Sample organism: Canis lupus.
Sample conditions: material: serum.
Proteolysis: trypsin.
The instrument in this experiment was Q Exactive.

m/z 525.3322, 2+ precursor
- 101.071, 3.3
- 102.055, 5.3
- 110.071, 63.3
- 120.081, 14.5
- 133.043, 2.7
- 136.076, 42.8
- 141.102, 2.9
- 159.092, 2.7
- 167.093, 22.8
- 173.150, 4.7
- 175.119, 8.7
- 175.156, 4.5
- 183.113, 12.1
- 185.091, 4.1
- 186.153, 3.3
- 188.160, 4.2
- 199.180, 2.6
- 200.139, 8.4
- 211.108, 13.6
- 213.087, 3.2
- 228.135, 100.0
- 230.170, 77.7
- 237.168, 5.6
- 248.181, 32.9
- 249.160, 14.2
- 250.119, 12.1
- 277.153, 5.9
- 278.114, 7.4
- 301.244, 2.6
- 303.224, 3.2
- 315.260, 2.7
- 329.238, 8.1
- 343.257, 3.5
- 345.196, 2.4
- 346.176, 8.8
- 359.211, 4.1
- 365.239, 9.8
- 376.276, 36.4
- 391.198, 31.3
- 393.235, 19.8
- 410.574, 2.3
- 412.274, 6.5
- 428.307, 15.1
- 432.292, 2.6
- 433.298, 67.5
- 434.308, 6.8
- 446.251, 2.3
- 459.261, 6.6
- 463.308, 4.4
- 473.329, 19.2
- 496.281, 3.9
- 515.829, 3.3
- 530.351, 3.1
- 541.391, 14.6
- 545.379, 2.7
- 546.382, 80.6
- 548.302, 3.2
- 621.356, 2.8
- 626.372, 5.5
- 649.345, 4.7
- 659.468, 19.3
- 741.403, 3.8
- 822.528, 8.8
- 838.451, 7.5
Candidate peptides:
1. INYIIGK(+229.16) - 98%
Elemental formula: C47[13C]4H85N10[15N]O12 | Mass error: +1.4 ppm | Matched intensity: 57% | Backbone bonds with an ion: 5 of 6 | Precursor neutral mass: 1048.650 Da | Order not fixed by the main ion series: I1-N2
Identified fragments:
m/z 376.276: y1
m/z 433.298: y2
m/z 546.382: y3
m/z 659.468: y4
m/z 822.528: y5
m/z 228.135: b2
m/z 391.198: b3
m/z 211.108: b2-NH3
m/z 200.139: a2
m/z 249.160: internal YI-CO
m/z 250.119: internal NY-CO
m/z 277.153: internal YI
m/z 278.114: internal NY
m/z 136.076: immonium Y
m/z 230.170: tag ion